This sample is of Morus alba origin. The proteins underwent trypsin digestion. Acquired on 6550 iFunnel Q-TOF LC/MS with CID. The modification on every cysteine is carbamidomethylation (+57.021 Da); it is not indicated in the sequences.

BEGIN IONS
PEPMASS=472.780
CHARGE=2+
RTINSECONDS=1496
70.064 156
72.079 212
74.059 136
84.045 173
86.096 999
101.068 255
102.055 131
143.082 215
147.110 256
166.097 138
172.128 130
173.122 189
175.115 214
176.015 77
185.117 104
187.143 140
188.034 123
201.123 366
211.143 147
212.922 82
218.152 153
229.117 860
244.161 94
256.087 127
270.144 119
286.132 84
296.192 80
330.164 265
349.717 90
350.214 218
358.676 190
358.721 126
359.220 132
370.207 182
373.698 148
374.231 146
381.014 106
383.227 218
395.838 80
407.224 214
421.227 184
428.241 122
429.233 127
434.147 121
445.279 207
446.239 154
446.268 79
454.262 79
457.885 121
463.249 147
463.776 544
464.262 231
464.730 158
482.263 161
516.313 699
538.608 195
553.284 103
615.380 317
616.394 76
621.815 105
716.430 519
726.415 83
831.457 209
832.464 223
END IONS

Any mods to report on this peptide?
No, none.

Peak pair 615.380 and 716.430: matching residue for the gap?
The two peaks differ by 101.050; this matches threonine (T), residue mass 101.048.

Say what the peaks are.
imm V = 72.079; imm T = 74.059; imm Q-17 = 84.045; imm L/I = 86.096; internal AA = 143.082; a2 = 201.123; b2 = 229.117; b3 = 330.164; y7-18^2 = 349.717; y7^2 = 358.721; internal VAAQ = 370.207; y8-18^2 = 407.224; b4 = 429.233; y4 = 445.279; precursor-18^2 = 463.776; precursor-17^2 = 464.262; b5-18 = 482.263; y5 = 516.313; y6 = 615.380; y7 = 716.430; y8 = 831.457; y8 iso1 = 832.464

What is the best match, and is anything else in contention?
  LDTVAAQVK 0.90

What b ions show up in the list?
b2, b3 and b4.